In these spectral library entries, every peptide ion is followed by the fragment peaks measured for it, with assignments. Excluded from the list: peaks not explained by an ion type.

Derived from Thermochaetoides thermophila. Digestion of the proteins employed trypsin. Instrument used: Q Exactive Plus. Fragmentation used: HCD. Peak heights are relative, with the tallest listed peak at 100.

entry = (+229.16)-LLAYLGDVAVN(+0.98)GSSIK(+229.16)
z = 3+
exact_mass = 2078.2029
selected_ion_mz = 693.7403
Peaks
136.075 ... 4 (imm. Y); 143.117 ... 4 (int LG-CO)
171.112 ... 5 (int LG); 173.055 ... 1 (int GD)
187.107 ... 3 (int DV-CO); 215.102 ... 3 (int DV)
230.170 ... 8 (whole tag); 272.123 ... 3 (int GDV)
286.139 ... 15 (int LGD); 343.161 ... 2 (int GDVA)
343.253 ... 3 (b1+); 376.275 ... 33 (y1+)
385.207 ... 1 (int LGDV); 449.201 ... 3 (int YLGD)
456.336 ... 5 (b2+); 489.358 ... 22 (y2+)
527.374 ... 16 (b3+); 576.390 ... 21 (y3+)
662.444 ... 1 (a4+); 663.422 ... 9 (y4+)
690.437 ... 52 (b4+); 702.434 ... 3 (y5-H2O+)
720.444 ... 61 (y5+); 803.522 ... 17 (b5+)
817.460 ... 6 (y6-H2O+); 835.471 ... 47 (y6+)
860.542 ... 7 (b6+); 916.533 ... 2 (y7-H2O+)
934.539 ... 11 (y7+); 975.569 ... 100 (b7+)
987.567 ... 2 (y8-H2O+); 1005.577 ... 6 (y8+)
1046.644 ... 1 (a8+); 1074.638 ... 16 (b8+)
1145.674 ... 18 (b9+); 1244.740 ... 2 (b10+)
Probability: 99%

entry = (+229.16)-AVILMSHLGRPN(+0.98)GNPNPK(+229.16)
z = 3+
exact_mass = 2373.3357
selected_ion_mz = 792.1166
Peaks
110.071 ... 3 (imm. H); 230.170 ... 17 (whole tag)
273.212 ... 3 (a1+); 301.207 ... 11 (b1+)
372.280 ... 3 (a2+); 376.275 ... 3 (y1+)
400.275 ... 12 (b2+); 473.328 ... 26 (y2+)
491.291 ... 2 (b7++); 513.359 ... 11 (b3+)
534.287 ... 3 (y8++); 547.830 ... 2 (b8++)
570.343 ... 2 (y3-NH3+); 576.345 ... 1 (b9++)
587.374 ... 2 (y3+); 626.443 ... 8 (b4+)
640.845 ... 2 (y10++); 645.883 ... 5 (b10-NH3++)
654.394 ... 12 (b10++); 684.424 ... 17 (y4+)
697.389 ... 2 (y11++); 702.919 ... 2 (b11++)
751.425 ... 1 (b12-H2O++); 751.921 ... 4 (b12-NH3++)
757.483 ... 6 (b5+); 760.434 ... 100 (b12++)
765.921 ... 4 (y12++); 780.438 ... 1 (b13-NH3++)
786.116 ... 8 (p-H2O+++); 786.447 ... 18 (p-NH3+++)
798.467 ... 2 (y5+); 809.434 ... 6 (y13++)
838.464 ... 3 (y6-NH3+); 844.514 ... 7 (b6+)
845.968 ... 5 (b14++); 855.488 ... 55 (y6+)
874.956 ... 8 (y14++); 922.992 ... 1 (y15-NH3++)
931.497 ... 9 (y15++); 942.999 ... 1 (b16-NH3++)
951.513 ... 9 (b16++); 970.521 ... 3 (y7+)
979.531 ... 1 (y16-NH3++); 981.579 ... 2 (b7+)
988.040 ... 10 (y16++); 1037.574 ... 8 (y17++)
1067.568 ... 10 (y8+); 1094.662 ... 2 (b8+)
1263.660 ... 1 (y10-NH3+); 1280.690 ... 1 (y10+)
1307.784 ... 1 (b10+); 1519.860 ... 2 (b12+)
Probability: 99%

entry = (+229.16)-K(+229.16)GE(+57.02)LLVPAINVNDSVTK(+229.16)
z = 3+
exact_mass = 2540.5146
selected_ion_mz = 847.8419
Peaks
141.101 ... 3 (int PA-CO); 169.096 ... 11 (int PA)
186.122 ... 4 (int NV-CO); 214.117 ... 3 (int NV)
228.134 ... 3 (int IN); 230.170 ... 27 (whole tag)
282.180 ... 4 (int PAI); 376.274 ... 18 (y1+)
396.222 ... 11 (int PAIN); 415.759 ... 10 (b3++)
472.301 ... 22 (b4++); 477.322 ... 32 (y2+)
495.292 ... 7 (int PAINV); 528.843 ... 85 (b5++)
576.390 ... 10 (y3+); 578.377 ... 100 (b6++)
626.904 ... 5 (b7++); 644.446 ... 3 (b2+)
662.422 ... 42 (b8++); 685.380 ... 4 (y11-NH3++)
693.889 ... 9 (y11++); 718.963 ... 14 (b9++)
743.426 ... 3 (y12++); 775.987 ... 23 (b10++)
778.450 ... 16 (y5+); 825.520 ... 6 (b11++)
826.021 ... 7 (b11++ isotope); 830.511 ... 5 (b3+)
874.476 ... 3 (y6-H2O+); 875.465 ... 5 (y6-NH3+)
892.492 ... 51 (y6+); 940.063 ... 3 (b13++)
943.596 ... 9 (b4+); 991.560 ... 16 (y7+)
1028.683 ... 4 (a5+); 1056.678 ... 35 (b5+)
1088.585 ... 5 (y8-NH3+); 1105.603 ... 29 (y8+)
1127.754 ... 7 (a6+); 1155.747 ... 63 (b6+)
1218.683 ... 4 (y9+); 1219.684 ... 4 (y9+ isotope)
1289.726 ... 5 (y10+); 1323.840 ... 5 (b8+)
1368.760 ... 3 (y11-H2O+); 1369.751 ... 7 (y11-NH3+)
1386.778 ... 34 (y11+); 1550.958 ... 3 (b10+)
Probability: 90%